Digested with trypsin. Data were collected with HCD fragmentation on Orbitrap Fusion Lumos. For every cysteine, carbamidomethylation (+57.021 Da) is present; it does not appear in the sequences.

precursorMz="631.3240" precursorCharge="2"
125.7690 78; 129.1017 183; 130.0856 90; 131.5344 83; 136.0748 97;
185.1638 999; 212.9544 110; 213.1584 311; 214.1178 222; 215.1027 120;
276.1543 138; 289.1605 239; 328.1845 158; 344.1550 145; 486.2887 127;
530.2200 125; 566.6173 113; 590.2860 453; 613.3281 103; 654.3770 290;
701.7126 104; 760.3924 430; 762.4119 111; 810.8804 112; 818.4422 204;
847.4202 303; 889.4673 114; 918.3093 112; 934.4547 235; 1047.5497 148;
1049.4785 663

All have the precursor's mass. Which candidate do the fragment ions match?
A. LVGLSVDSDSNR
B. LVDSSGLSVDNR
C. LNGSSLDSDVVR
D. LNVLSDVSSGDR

LVDSSGLSVDNR, option B. Matched ions (b and y): 3 for A, 8 for B, 0 for C and 0 for D.

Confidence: near certain, 99%
Annotation:
185.1638	a2+
1049.4785	y10+
590.2860	y5+
760.3924	y7+
213.1584	b2+
847.4202	y8+
289.1605	y2+
934.4547	y9+
328.1845	b3+
215.1027	int(VD)